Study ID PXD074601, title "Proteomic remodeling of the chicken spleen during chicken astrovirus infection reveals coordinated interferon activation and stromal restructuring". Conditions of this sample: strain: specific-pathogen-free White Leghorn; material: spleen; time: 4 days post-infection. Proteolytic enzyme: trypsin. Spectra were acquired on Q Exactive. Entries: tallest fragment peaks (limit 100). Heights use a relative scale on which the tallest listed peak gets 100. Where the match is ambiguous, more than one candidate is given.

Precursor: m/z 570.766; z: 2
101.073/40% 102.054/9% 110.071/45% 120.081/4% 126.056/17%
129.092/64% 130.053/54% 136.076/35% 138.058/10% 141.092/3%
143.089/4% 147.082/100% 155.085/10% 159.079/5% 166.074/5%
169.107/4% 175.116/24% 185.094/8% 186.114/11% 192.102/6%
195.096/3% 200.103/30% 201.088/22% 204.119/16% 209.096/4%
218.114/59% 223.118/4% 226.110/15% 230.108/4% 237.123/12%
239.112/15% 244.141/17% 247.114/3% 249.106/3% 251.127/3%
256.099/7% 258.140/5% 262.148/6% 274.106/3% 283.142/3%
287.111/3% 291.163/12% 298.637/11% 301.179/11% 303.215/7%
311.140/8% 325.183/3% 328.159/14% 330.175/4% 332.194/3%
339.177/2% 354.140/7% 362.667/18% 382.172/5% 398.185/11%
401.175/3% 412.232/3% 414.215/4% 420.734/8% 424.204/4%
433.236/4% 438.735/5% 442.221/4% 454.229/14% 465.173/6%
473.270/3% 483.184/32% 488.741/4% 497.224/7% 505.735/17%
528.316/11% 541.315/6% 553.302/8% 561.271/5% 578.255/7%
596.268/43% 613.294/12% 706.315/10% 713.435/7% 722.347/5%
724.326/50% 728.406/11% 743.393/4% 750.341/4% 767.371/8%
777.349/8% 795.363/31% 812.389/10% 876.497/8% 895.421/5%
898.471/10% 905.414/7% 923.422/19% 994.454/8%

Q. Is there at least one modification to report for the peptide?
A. Modifications to report: none.

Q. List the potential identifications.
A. HTDELQAQAQ
ID confidence: firm

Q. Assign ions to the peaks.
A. 102.054 is imm E, 110.071 is imm H, 200.103 is y2-H2O, 201.088 is y2-NH3, 218.114 is y2, 239.112 is b2, 298.637 is b5²⁺, 328.159 is y3-H2O, 354.140 is b3, 362.667 is b6²⁺, 398.185 is b7²⁺, 465.173 is b4-H2O, 483.184 is b4, 578.255 is b5-H2O, 596.268 is b5, 706.315 is b6-H2O, 724.326 is b6, 767.371 is a7, 777.349 is b7-H2O, 795.363 is b7, 895.421 is a8, 905.414 is b8-H2O, 923.422 is b8, 994.454 is b9